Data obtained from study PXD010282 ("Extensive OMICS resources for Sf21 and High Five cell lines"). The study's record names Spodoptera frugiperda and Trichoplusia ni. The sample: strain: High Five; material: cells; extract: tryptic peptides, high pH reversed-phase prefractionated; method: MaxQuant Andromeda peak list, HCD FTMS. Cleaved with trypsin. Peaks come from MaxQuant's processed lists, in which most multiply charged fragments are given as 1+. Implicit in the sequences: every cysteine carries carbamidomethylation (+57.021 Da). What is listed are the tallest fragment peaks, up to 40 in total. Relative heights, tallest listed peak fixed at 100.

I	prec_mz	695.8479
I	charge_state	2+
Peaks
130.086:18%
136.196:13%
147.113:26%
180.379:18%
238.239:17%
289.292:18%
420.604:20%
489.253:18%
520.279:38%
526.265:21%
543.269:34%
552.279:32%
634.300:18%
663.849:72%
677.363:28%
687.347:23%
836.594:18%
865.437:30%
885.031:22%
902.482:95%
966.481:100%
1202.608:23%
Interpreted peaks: y1 = 147.113; y7 = 865.437; y8 = 966.481; y9++ = 552.279; y10 = 1202.608; b5 = 526.265; y1-NH3 = 130.086; y8-CH4SO = 902.482; y9-CH4SO++ = 520.279; y9-H2O++ = 543.269; precursor-CH4SO++ = 663.849; precursor-NH3++ = 687.347
Sequence: STVHTLEDM[Oxidation]TIK
Confidence: 90%
PTMs: oxidation on M9
Elemental formula: C58H99N15O22S
Matched intensity: 73%
Bond coverage: 5 of 11
Source protein: Leucine-rich PPR motif-containing protein, mitochondrial-like (LOC113501818, A0A7E5WDZ9)
Organism: Trichoplusia ni